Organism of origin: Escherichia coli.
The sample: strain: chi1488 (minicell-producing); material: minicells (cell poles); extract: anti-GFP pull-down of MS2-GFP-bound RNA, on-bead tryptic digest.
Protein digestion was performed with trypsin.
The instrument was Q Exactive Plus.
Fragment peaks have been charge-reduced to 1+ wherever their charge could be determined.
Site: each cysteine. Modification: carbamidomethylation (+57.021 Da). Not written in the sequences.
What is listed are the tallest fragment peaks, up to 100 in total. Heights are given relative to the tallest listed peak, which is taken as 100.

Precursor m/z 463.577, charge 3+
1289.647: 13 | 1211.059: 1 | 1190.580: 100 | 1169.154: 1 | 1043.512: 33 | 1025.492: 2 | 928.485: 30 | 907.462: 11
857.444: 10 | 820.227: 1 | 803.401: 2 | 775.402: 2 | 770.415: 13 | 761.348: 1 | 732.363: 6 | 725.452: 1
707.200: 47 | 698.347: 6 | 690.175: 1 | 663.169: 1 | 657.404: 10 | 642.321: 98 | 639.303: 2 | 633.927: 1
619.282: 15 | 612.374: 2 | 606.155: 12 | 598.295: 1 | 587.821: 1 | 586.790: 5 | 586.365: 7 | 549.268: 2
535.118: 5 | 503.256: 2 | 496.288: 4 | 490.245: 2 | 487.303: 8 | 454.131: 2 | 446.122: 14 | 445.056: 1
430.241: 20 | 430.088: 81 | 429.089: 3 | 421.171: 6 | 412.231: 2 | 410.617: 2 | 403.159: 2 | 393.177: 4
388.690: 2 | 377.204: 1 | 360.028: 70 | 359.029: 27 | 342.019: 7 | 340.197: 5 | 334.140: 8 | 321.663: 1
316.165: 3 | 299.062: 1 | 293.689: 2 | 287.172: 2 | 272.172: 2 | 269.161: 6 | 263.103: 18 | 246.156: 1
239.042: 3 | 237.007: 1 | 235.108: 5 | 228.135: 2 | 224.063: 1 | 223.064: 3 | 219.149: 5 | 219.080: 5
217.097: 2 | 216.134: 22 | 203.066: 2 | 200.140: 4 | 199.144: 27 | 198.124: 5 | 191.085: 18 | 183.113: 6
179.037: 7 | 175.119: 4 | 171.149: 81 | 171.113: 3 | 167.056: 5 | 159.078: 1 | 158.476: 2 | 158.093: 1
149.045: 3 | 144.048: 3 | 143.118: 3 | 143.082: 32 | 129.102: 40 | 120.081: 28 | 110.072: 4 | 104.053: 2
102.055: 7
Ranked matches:
  VVFDASKPDGTPR	almost certain
Elemental formula: C61H97N17O20
Calculated mass: 1387.7096 Da
Matched intensity: 50%
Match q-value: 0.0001
Protein: GDP-L-fucose synthase (fcl, P32055)
Protein positions: 270-282
Protein's organism: Escherichia coli
Measured neutral mass: 1387.709 Da
Labelled peaks: 120.081 F immonium, 158.093 y1-NH3, 159.078 internal AS, 171.149 a2, 175.119 y1, 198.124 internal SK-H2O, 199.144 b2, 216.134 internal SK, 235.108 internal FD-CO, 263.103 internal FD, 269.161 internal ASK-H2O, 272.172 y2, 287.172 internal ASK, 321.663 y6 2+, 334.140 internal FDA, 412.231 y4-H2O, 421.171 internal FDAS, 430.241 y4, 586.790 y11-H2O 2+, 642.321 y6, 770.415 y7, 857.444 y8, 928.485 y9, 1043.512 y10, 1190.580 y11, 1289.647 y12